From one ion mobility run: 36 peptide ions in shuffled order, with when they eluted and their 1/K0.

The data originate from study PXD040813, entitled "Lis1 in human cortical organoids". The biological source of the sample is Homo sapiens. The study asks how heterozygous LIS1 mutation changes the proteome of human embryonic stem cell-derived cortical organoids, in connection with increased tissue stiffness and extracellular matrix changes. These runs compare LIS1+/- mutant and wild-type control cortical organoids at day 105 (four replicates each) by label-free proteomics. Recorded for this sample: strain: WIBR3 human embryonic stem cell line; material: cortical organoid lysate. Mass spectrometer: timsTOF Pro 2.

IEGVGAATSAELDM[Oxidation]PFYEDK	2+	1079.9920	57.3	1.159
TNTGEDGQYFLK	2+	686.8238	32.9	0.925
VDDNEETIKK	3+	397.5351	5.6	0.684
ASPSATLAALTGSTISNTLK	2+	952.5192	70.0	1.131
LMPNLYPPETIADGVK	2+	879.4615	60.8	1.075
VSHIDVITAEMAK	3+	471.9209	39.8	0.755
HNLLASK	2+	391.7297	5.4	0.746
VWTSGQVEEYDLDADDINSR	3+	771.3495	55.6	0.952
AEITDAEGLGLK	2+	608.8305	42.9	0.874
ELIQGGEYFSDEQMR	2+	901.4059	51.8	1.067
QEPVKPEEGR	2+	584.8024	4.1	0.884
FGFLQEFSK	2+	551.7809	60.0	0.838
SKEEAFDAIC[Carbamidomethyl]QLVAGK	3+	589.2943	63.5	0.766
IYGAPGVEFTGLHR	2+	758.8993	48.1	1.039
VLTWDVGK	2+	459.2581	39.4	0.764
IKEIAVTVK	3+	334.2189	20.8	0.684
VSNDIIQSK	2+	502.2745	15.6	0.786
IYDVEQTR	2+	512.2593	18.2	0.822
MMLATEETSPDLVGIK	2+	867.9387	58.7	1.095
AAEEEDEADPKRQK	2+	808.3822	3.7	0.984
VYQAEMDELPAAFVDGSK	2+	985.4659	64.0	1.113
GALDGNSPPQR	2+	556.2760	11.6	0.847
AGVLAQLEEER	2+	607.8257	44.1	0.889
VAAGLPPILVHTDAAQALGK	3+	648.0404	60.3	0.857
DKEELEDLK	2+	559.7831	18.5	0.857
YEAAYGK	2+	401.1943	7.3	0.738
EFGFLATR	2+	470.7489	48.0	0.782
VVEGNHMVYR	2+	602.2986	12.5	0.891
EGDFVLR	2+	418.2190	30.1	0.743
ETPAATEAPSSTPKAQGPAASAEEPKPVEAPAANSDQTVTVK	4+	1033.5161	37.6	0.989
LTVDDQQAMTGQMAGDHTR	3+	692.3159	32.1	0.904
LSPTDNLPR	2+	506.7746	28.8	0.830
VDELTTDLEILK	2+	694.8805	64.4	0.970
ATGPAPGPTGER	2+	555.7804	8.9	0.817
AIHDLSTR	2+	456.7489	7.6	0.794
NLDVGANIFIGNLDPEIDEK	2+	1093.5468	80.1	1.163